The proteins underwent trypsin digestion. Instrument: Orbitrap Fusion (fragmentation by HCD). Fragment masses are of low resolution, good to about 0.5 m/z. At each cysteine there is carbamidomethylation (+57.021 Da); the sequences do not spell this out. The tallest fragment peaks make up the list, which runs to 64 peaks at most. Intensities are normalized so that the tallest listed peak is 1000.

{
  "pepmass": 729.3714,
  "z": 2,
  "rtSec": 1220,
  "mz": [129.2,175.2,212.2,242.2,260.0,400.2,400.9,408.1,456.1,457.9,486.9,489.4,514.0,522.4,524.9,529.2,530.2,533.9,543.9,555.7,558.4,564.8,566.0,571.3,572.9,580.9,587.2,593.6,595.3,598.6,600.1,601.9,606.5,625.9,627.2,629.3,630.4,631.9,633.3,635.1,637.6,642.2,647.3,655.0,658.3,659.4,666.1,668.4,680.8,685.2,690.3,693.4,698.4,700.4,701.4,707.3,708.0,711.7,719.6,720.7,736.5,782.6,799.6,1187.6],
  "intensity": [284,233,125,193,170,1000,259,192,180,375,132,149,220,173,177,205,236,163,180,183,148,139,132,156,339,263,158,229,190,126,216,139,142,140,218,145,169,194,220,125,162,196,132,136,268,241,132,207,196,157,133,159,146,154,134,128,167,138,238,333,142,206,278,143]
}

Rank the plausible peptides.
LAETEDNPVRGTR [99%]

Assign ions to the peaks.
y1 at 175.2, y7++ at 400.2, y8++ at 457.9, y4 at 489.4, y9++ at 522.4, y10++ at 572.9, y11++ at 637.6, precursor-H2O++ at 720.7, y7 at 799.6